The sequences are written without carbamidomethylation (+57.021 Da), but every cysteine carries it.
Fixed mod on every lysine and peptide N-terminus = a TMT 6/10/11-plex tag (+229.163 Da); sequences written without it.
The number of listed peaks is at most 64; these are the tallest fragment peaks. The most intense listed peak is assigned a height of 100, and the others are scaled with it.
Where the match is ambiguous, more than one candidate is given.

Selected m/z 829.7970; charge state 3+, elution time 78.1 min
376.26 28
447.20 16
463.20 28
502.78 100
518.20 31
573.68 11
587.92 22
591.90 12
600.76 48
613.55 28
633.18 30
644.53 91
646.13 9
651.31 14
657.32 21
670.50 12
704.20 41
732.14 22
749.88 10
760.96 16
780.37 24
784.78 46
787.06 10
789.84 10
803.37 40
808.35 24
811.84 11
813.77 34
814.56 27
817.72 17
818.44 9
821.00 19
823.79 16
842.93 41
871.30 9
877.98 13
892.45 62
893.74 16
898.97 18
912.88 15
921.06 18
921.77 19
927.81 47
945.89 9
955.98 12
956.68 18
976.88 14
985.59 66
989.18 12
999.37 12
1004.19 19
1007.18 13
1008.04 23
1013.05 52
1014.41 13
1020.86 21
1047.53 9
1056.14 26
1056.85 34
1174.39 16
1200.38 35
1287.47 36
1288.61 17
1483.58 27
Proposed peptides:
1. RVWFADGILPNGEVADAAK 99%
Modifications: only the fixed ones
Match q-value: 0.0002
Precursor neutral mass: 2486.369 Da
Ion assignments:
376.26 28 y1
447.20 16 y2
463.20 28 ?
502.78 100 b6++
518.20 31 y3
573.68 11 ?
587.92 22 b8++
591.90 12 ?
600.76 48 y10++
613.55 28 ?
633.18 30 y4
644.53 91 b9++
646.13 9 ?
651.31 14 ?
657.32 21 y11++
670.50 12 ?
704.20 41 y5
732.14 22 ?
749.88 10 b11++
760.96 16 ?
780.37 24 ?
784.78 46 ?
787.06 10 ?
789.84 10 ?
803.37 40 y6
808.35 24 ?
811.84 11 ?
813.77 34 ?
814.56 27 ?
817.72 17 ?
818.44 9 b4
821.00 19 ?
823.79 16 precursor-H2O+++
842.93 41 b13++
871.30 9 b5-H2O
877.98 13 ?
892.45 62 b14++
893.74 16 ?
898.97 18 ?
912.88 15 ?
921.06 18 ?
921.77 19 ?
927.81 47 b15++
945.89 9 ?
955.98 12 ?
956.68 18 ?
976.88 14 ?
985.59 66 b16++
989.18 12 y8
999.37 12 ?
1004.19 19 b6
1007.18 13 ?
1008.04 23 ?
1013.05 52 ?
1014.41 13 ?
1020.86 21 b17++
1047.53 9 b18-H2O++
1056.14 26 ?
1056.85 34 b18++
1174.39 16 b8
1200.38 35 y10
1287.47 36 b9
1288.61 17 b9 iso1
1483.58 27 y13

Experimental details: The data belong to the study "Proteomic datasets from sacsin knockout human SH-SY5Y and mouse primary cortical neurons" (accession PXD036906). Sample origin: Mus musculus. Digested with trypsin. Fragmentation | CID. Fragment masses are of low resolution, good to about 0.5 m/z.